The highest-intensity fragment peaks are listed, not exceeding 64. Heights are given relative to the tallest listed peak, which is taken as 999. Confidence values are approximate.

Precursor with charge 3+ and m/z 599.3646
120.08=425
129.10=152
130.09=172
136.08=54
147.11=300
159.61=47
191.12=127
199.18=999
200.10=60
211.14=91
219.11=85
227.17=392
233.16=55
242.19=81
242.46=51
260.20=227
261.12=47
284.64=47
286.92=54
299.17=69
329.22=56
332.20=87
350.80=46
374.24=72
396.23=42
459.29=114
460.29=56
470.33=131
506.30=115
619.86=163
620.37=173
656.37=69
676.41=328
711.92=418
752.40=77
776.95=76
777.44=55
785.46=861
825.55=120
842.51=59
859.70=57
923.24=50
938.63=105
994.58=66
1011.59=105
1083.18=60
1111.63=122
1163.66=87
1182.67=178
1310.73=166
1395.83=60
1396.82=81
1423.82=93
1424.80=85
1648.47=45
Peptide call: LLFALNLPRDAIAQLK (99%)
Calculated monoisotopic mass: 1795.0720 Da; Error: -0.0 ppm; Explained intensity: 71%; Bonds covered: 8 of 15; Protein: Trafficking protein particle complex subunit 11 (LOC113505279, A0A7E5WSD9); Position in protein: 284-299; Protein's organism: Trichoplusia ni; Order not fixed by the main ion series: N6-L7, P8-I12, A13-Q14
Assigned peaks:
- 147.11: y1
- 260.20: y2
- 459.29: y4
- 1011.59: y9
- 506.30: y9^2+
- 619.86: y11^2+
- 676.41: y12^2+
- 711.92: y13^2+
- 785.46: y14^2+
- 227.17: b2
- 374.24: b3
- 129.10: y1-H2O
- 130.09: y1-NH3
- 242.19: y2-H2O
- 776.95: y14-NH3^2+
- 199.18: a2
- 191.12: internal FA-CO
- 200.10: internal AQ
- 211.14: internal LP
- 219.11: internal FA
- 299.17: internal ALN
- 332.20: internal LFA
- 120.08: imm. F
- 620.37: y11^2+ M+1

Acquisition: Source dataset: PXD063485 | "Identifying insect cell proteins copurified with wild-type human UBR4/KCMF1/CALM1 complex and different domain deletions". Source organism: Trichoplusia ni. Sample details: strain: High Five cells; material: purified recombinant human UBR4/KCMF1/CALM1 complex with copurified insect proteins; extract: HisTrap affinity and size-exclusion purification. The protease used was trypsin. Note that the data were acquired on Orbitrap Exploris 480 with HCD fragmentation.